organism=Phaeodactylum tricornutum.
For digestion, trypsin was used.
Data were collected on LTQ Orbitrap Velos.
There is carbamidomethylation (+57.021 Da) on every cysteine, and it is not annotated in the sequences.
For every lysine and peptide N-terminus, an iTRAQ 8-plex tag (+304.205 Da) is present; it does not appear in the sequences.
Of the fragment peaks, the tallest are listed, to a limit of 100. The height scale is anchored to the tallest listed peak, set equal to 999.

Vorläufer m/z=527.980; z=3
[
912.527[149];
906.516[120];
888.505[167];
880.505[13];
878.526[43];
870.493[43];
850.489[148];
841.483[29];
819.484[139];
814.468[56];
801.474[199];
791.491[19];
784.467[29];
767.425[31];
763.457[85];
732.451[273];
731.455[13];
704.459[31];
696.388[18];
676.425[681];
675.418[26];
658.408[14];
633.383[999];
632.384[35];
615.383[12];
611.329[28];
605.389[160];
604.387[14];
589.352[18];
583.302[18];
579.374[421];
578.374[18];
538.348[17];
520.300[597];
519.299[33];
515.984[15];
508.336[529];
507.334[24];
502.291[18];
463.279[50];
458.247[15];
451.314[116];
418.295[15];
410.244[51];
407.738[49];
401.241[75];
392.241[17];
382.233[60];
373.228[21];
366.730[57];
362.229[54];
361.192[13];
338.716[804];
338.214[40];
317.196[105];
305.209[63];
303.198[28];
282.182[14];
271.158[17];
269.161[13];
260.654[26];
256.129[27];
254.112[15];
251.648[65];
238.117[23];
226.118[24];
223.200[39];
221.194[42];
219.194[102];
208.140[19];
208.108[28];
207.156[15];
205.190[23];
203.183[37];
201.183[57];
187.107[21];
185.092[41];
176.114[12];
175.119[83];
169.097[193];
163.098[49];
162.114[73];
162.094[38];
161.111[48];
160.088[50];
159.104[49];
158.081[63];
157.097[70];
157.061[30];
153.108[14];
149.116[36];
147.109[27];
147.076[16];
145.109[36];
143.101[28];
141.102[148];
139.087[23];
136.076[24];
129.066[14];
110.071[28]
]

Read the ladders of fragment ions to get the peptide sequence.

The neutral mass calculated from the precursor m/z 527.980 and charge 3+ is 1580.918 Da.

The y series is read from the C-terminus and starts from water plus a proton (19.018):
y1 451.314: +432.296 = K(+304.21)
y2 508.336: +57.022 = G
y3 579.374: +71.038 = A
y4 676.425: +97.051 = P
y5 763.457: +87.032 = S
y6 850.489: +87.032 = S
Whole peptide (MH+) minus the last y ion: 731.44 = a gap that this step does not resolve

From a start of one proton (1.007), the b ions read from the N-terminal end:
b1 362.229: +361.222 = G with the terminal +304.21
b2 463.279: +101.050 = T
b3 520.300: +57.021 = G
b4 633.383: +113.083 = L/I
b5 732.451: +99.068 = V
b6 819.484: +87.033 = S
b7 906.516: +87.032 = S

Peptide: GTGLVSSPAGK | calculated mass: 1580.935 Da. The masses do not tell L from I, so that choice is not read from the ladders.

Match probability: 90%
Peak labels: [(451.31, "y1"), (508.34, "y2"), (579.37, "y3"), (676.43, "y4"), (338.72, "y4++"), (763.46, "y5"), (382.23, "y5++"), (850.49, "y6"), (362.23, "b1"), (463.28, "b2"), (520.30, "b3"), (633.38, "b4"), (732.45, "b5"), (819.48, "b6"), (906.52, "b7"), (373.23, "y5-H2O++"), (502.29, "b3-H2O"), (801.47, "b6-H2O"), (888.51, "b7-H2O"), (605.39, "a4"), (704.46, "a5"), (791.49, "a6"), (129.07, "internal AG"), (141.10, "internal PA-CO"), (157.10, "internal SP-CO"), (169.10, "internal PA"), (185.09, "internal SP"), (187.11, "internal VS"), (226.12, "internal PAG"), (238.12, "internal SPA-H2O"), (256.13, "internal SPA"), (305.21, "whole tag")]